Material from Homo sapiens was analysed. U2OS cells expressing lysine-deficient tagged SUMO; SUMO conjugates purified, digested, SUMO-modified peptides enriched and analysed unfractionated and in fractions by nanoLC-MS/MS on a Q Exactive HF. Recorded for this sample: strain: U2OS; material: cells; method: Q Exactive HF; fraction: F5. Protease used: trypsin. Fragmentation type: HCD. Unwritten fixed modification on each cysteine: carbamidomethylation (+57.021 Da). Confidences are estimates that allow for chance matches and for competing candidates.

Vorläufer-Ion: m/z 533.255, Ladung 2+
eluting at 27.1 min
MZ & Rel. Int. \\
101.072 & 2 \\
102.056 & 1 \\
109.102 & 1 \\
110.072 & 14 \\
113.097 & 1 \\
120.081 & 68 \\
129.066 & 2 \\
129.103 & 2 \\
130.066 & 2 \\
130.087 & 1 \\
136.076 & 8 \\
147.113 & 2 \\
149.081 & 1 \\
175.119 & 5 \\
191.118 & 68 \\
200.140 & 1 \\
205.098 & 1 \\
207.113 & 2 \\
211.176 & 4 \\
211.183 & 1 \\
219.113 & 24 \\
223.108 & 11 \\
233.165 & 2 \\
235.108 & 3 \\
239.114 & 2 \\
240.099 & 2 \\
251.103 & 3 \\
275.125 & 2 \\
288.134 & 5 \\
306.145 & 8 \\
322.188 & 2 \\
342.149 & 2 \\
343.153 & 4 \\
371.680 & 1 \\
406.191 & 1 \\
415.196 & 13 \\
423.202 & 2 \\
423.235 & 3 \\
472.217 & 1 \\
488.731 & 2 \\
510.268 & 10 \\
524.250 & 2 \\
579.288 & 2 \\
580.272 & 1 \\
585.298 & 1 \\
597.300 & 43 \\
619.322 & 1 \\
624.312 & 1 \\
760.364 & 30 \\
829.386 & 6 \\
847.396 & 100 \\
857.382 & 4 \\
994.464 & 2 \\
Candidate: AFSYSSTFR, probability 0.99
Elemental formula: C49H68N12O15; Calculated mass: 1064.4927 Da; Matched intensity: 87%; Bond coverage: 8 of 8; Protein match: Zinc finger protein 555 (ZNF555, Q8NEP9); Organism: Homo sapiens; Neutral mass: 1064.495 Da; Residues whose order the peaks leave open: none
Fragment ions: 120.08 -> immonium F, 136.08 -> immonium Y, 175.12 -> y1, 191.12 -> a2, 207.11 -> int. FS-CO, 219.11 -> b2, 223.11 -> int. SY-CO, 235.11 -> int. FS, 251.10 -> int. SY, 288.13 -> b3-H2O, 306.15 -> b3, 322.19 -> y2, 371.68 -> y6-H2O^2+, 415.20 -> y7-H2O^2+, 423.24 -> y3, 488.73 -> y8-H2O^2+, 510.27 -> y4, 524.25 -> parent-H2O^2+, 579.29 -> y5-H2O, 580.27 -> y5-NH3, 597.30 -> y5, 760.36 -> y6, 829.39 -> y7-H2O, 847.40 -> y7, 994.46 -> y8